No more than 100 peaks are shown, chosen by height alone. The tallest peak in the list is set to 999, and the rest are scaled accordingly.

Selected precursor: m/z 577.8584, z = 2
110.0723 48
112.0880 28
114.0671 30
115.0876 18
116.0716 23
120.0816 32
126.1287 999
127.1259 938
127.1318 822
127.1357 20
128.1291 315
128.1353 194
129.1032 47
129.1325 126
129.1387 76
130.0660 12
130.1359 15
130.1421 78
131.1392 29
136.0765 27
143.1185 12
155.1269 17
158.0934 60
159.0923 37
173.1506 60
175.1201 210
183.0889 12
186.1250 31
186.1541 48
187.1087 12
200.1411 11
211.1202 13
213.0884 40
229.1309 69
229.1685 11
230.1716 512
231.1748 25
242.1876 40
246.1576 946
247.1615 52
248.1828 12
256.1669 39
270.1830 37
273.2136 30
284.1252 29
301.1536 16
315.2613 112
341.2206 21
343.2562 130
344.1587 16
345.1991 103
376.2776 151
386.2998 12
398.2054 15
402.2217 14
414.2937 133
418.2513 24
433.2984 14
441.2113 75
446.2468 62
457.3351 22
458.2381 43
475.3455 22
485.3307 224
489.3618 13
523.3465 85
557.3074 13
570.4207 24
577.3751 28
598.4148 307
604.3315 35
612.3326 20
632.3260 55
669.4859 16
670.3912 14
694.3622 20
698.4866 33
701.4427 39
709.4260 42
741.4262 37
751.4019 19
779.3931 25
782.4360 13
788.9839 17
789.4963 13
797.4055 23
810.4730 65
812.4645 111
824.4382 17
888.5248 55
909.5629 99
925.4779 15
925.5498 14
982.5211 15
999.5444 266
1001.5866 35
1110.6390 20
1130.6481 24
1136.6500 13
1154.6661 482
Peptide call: [TMT6plex]-IAALVPDAR
Probability: 99%
Close rivals: none
Chemical formula: C49[13C]4H92N13[15N]O14
Theoretical neutral mass: 1153.7022 Da
Precursor mass error: +0.0 ppm
Matched intensity: 73%
Bond coverage: 7 of 8
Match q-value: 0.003
Taxon: Cupriavidus necator
Neutral mass: 1153.702 Da
Stretches of unproven order: P6-D7
Peak annotations:
Imm-R-NH3 112.0880
reporter ion 126.1287
reporter ion 127.1259
reporter ion 127.1318
reporter ion 127.1357
reporter ion 128.1291
reporter ion 128.1353
reporter ion 129.1325
reporter ion 129.1387
reporter ion 130.1359
reporter ion 130.1421
reporter ion 131.1392
y1-NH3 158.0934
y1 175.1201
int PD 213.0884
y2-NH3 229.1309
cleaved tag 230.1716
cleaved tag M+1 231.1748
y2 246.1576
y2 M+1 247.1615
int AAL 256.1669
int PDA 284.1252
a1 315.2613
b1 343.2562
y3-NH3 344.1587
a2 386.2998
b2 414.2937
y4-NH3 441.2113
a3 457.3351
y4 458.2381
b3 485.3307
y5 557.3074
a4 570.4207
b4 598.4148
y6 670.3912
y7 741.4262
y8 812.4645
b7 909.5629

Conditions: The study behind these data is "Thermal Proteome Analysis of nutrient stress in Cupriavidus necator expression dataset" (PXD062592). Species sampled: Cupriavidus necator H16. Conditions of this sample: strain: H16; material: cells. Proteolysis was carried out with trypsin. Acquired on Q Exactive. Where isotope peaks gave a fragment's charge, it was converted to its singly charged m/z.